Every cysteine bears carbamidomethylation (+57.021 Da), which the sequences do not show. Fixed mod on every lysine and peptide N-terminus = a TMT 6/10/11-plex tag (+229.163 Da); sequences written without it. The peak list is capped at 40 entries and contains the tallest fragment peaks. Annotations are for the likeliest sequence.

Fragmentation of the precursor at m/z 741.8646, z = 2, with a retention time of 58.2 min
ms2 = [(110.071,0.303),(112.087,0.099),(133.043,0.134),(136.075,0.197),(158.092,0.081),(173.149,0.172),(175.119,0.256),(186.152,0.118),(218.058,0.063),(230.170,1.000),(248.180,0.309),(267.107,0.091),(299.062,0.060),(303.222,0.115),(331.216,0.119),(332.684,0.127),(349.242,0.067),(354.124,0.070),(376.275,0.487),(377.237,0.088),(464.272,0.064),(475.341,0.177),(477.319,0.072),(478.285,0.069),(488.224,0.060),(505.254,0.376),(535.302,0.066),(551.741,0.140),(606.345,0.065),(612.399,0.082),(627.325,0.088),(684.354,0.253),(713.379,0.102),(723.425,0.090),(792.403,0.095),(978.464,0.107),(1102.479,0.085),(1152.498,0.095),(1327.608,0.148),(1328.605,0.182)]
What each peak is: 112.087 = Imm-R-NH3, 133.043 = Imm-C(cam), 158.092 = y1-NH3, 175.119 = y1, 230.170 = intact tag, 303.222 = a1, 331.216 = b1, 478.285 = b2, 488.224 = y4-NH3, 505.254 = y4, 535.302 = b3, 606.345 = b4, 792.403 = b6, 978.464 = b8, 1152.498 = y11
Rank 1: TFGAGEADCGLR
Confidence: high
Precursor error: +0.7 ppm | Intensity explained: 43% | Cleavages seen: 7 of 11 | Protein's organism: Bos taurus | Neutral mass: 1481.715 Da | Order taken from the database: G5-E6, A7-D8, C9-L11

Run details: Sample from Bos taurus. Conditions of this sample: strain: Holstein; material: blood plasma. Protease: trypsin. For these measurements the instrument was Q Exactive Plus.